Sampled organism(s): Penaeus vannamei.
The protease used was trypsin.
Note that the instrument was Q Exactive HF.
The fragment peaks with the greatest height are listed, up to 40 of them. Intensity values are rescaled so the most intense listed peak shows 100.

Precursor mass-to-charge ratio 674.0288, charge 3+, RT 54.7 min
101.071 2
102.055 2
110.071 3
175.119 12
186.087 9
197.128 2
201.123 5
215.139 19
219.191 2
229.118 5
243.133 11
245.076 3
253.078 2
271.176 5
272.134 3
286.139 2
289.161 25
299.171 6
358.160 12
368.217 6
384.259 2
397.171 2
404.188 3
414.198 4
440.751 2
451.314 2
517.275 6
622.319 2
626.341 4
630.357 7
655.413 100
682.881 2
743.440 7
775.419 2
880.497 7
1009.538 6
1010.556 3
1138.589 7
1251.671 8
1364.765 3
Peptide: IEDLGQILEEHLILDNR
Conf.: 99%
PTMs: none; Mass error: +0.4 ppm; Share of listed intensity explained: 59%; Backbone bonds with an ion: 14 of 16; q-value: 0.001; Species: Penaeus vannamei
Marked peaks: 101.071 is immonium Q; 102.055 is immonium E; 110.071 is immonium H; 175.119 is y1; 186.087 is int GQ; 201.123 is int DL-CO; 215.139 is a2; 229.118 is int DL; 243.133 is b2; 245.076 is int ED; 272.134 is y2-NH3; 286.139 is int DLG; 289.161 is y2; 299.171 is int LGQ; 358.160 is b3; 404.188 is y3; 414.198 is int DLGQ; 440.751 is y7++; 517.275 is y4; 626.341 is y10++; 630.357 is y5; 682.881 is y11++; 743.440 is y6; 775.419 is y13++; 880.497 is y7; 1009.538 is y8; 1138.589 is y9; 1251.671 is y10; 1364.765 is y11